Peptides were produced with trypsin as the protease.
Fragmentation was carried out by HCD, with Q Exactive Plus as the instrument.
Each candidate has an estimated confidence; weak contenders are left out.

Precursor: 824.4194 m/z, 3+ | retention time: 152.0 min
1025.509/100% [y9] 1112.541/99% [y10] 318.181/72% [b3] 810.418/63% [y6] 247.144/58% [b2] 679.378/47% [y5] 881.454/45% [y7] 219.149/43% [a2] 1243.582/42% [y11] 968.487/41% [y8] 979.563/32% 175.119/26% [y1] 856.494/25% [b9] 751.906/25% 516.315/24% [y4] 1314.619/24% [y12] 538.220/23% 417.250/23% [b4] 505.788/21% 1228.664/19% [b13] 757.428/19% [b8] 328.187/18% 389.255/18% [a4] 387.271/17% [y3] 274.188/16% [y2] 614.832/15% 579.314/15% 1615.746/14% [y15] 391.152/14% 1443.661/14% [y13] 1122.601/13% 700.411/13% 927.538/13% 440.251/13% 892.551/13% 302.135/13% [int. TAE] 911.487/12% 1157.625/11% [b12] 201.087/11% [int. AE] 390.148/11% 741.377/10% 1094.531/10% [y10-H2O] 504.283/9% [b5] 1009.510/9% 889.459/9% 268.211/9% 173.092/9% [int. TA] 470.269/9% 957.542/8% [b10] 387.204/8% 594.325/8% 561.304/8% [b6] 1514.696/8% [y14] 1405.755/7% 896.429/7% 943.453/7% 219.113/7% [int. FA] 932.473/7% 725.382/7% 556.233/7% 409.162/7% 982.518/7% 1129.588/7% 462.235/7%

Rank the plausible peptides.
1. VFAVSGPVVTAEAMSGSAMYELVR [very high, 99%]
Probable co-eluting peptide: SGPPSVLIDMFGISAR, charge 2, m/z 823.93; its peaks: 896.429 (y8) | 1009.510 (y9) | 1122.601 (y10) | 1405.755 (y13)